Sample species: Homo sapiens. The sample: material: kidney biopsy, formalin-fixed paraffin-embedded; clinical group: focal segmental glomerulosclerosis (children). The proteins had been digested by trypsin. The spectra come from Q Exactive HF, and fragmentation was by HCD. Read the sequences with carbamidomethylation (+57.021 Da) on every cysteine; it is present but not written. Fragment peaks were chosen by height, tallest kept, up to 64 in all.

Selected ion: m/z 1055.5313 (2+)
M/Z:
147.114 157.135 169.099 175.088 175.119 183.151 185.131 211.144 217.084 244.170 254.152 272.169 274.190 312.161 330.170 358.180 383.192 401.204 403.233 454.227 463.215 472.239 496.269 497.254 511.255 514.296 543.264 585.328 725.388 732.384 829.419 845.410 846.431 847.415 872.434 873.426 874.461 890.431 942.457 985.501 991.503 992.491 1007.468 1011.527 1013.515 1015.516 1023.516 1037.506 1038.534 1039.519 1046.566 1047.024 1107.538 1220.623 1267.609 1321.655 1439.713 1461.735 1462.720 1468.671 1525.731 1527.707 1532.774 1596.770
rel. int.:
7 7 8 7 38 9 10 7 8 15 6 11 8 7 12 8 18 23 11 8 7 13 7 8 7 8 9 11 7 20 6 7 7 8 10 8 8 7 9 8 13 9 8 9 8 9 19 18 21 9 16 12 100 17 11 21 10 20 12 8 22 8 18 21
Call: ALSEIAGM[+15.9949]TLPYDTLDQ[+0.9840]VR
How sure: firm
Modified residues: oxidation on M8 and deamidation on Q17 | Precursor error: +8.6 ppm | Share of listed intensity explained: 61% | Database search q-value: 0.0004 | Source protein: NADH-ubiquinone oxidoreductase 75 kDa subunit, mitochondrial (NDUFS1, P28331) | Protein positions: 625-643 | Residues whose order the peaks leave open: A1-L2, S3-E4, G7-M8, P11-Y12, T14-D16
Marked peaks: 157.135 a2 | 175.119 y1 | 183.151 internal-LP-28 | 185.131 b2 | 211.144 internal-LP | 217.084 internal-SE | 244.170 a3 | 254.152 b3-18 | 274.190 y2 | 330.170 internal-LSE | 383.192 b4-18 | 401.204 b4 | 403.233 y3 | 514.296 b5 | 585.328 b6 | 725.388 b8-64 | 732.384 y6 | 829.419 y7-18 | 846.431 y15-18^2 | 847.415 y7 | 872.434 b9-18 | 890.431 b9 | 985.501 b10-18 | 992.491 y8-18 | 1047.024 precursor-17^2 | 1107.538 y9 | 1220.623 y10 | 1321.655 y11 | 1461.735 y13-64 | 1525.731 y13 | 1532.774 y14-64 | 1596.770 y14